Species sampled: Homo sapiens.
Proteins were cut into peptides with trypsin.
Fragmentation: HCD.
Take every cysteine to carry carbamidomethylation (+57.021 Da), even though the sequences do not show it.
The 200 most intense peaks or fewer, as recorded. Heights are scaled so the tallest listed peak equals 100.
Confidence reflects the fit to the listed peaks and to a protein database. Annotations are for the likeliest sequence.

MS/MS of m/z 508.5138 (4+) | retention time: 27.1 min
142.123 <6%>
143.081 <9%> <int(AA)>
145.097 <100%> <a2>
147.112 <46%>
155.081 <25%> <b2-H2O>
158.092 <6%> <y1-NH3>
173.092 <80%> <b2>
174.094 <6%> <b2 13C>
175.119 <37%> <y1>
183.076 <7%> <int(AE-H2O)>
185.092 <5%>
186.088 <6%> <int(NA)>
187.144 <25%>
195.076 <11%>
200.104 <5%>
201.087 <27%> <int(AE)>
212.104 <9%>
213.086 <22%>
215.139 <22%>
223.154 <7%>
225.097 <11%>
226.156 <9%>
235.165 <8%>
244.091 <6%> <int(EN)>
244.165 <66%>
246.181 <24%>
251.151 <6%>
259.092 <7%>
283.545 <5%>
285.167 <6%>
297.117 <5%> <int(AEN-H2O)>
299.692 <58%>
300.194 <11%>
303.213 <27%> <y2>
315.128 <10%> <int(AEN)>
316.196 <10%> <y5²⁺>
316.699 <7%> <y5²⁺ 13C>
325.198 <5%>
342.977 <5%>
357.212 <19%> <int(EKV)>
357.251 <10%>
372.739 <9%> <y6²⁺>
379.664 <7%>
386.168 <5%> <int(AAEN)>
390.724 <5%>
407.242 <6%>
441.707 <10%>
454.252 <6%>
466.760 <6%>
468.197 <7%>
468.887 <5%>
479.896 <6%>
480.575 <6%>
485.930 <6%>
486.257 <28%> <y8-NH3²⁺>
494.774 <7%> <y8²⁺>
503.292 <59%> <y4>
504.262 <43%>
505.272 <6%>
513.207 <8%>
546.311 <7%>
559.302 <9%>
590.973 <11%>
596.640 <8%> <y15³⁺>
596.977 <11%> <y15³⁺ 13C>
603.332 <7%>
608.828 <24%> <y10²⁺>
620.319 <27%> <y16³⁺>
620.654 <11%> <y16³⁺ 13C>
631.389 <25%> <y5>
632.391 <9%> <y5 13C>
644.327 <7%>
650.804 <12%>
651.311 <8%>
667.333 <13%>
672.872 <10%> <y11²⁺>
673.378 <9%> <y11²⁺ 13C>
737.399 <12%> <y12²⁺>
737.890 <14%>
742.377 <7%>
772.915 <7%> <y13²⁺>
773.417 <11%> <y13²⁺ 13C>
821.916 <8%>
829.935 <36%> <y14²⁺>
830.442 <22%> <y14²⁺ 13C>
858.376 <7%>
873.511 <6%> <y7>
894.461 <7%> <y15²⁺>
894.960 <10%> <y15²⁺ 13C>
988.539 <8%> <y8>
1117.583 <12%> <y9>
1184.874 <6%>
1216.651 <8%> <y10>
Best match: TAAENAEKVEDELKAEKR
Conf.: 0.99
Modifications: none; Elemental formula: C84H143N25O33; Calculated monoisotopic mass: 2030.0280 Da; Precursor error: -0.9 ppm; Protein: Leucine-rich repeat flightless-interacting protein 2 (LRRFIP2, Q9Y608); Protein positions: 663-680; Taxon: Homo sapiens; Observed mass: 2030.026 Da; Order taken from the database: T1-A2, A15-E16